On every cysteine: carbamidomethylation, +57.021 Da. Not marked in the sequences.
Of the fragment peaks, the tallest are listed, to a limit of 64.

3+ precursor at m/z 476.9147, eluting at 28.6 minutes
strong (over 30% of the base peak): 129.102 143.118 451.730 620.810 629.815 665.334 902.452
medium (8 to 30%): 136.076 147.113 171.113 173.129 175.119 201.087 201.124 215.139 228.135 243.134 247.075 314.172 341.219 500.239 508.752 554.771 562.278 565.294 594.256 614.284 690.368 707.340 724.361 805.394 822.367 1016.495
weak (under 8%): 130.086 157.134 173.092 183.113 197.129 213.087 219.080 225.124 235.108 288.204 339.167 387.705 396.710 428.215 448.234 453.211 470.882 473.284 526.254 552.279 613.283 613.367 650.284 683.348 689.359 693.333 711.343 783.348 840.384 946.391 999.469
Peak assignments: a2+ at 143.118, b2+ at 171.113, internal-AE-CO at 173.092, y1+ at 175.119, internal-AE at 201.087, internal-PD at 213.087, internal-EL-CO at 215.139, internal-EL-H2O at 225.124, internal-LN at 228.135, internal-EL at 243.134, y2+ at 288.204, internal-AEL at 314.172, internal-AELN at 428.215, y3+ at 448.234, y7++ at 451.730, y8-NH3++ at 500.239, y8++ at 508.752, y4+ at 562.278, y9++ at 565.294, y10-H2O++ at 620.810, y10++ at 629.815, y11++ at 665.334, y5+ at 690.368, y6+ at 805.394, y7+ at 902.452, y8-NH3+ at 999.469, y8+ at 1016.495
Peptide: VAELNPDKNCIR
Estimated confidence: confident, 99%
Modifications: only the fixed ones; Calculated monoisotopic mass: 1427.7191 Da; Precursor error: +2.2 ppm; Explained intensity: 66%; Precursor neutral mass: 1427.722 Da; Residues whose order the peaks leave open: none

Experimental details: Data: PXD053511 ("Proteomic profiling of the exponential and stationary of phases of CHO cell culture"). The origin of the sample is Cricetulus griseus. Protein digestion was performed with trypsin. MS2 spectra: HCD, acquired on Orbitrap Eclipse.